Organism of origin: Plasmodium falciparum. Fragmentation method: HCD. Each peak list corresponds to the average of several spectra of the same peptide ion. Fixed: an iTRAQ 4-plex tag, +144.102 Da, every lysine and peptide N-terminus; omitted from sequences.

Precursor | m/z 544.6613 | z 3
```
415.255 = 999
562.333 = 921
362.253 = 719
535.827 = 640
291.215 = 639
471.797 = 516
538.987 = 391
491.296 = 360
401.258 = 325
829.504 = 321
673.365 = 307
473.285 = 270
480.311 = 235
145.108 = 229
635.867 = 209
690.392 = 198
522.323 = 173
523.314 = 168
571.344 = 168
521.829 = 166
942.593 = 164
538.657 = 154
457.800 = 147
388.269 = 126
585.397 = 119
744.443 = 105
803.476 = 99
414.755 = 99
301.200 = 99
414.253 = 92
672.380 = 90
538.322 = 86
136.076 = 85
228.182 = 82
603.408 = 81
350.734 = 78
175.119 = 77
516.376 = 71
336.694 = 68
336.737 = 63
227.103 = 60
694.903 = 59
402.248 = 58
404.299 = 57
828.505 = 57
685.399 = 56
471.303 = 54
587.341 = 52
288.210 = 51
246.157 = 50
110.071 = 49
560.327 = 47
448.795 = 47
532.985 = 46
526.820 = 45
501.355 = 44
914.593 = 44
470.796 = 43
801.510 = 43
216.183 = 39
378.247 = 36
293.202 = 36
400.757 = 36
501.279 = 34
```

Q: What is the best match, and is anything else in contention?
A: VKSPELQAEAK
Probability: 99%

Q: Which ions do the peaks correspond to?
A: 291.215 y1, 362.253 y2, 491.296 y3, 562.333 y4, 690.392 y5, 803.476 y6, 694.903 y10 2+, 516.376 b2, 603.408 b3, 350.734 b4 2+, 829.504 b5, 415.255 b5 2+, 942.593 b6, 471.797 b6 2+, 535.827 b7 2+, 571.344 b8 2+, 635.867 b9 2+, 473.285 y3-H2O, 672.380 y5-H2O, 673.365 y5-NH3, 336.694 y5-H2O 2+, 585.397 b3-H2O, 293.202 b3-H2O 2+, 526.820 b7-H2O 2+, 216.183 a1, 801.510 a5, 914.593 a6, 538.657 precursor-H2O 3+, 538.987 precursor-NH3 3+, 227.103 int. PE, 145.108 whole tag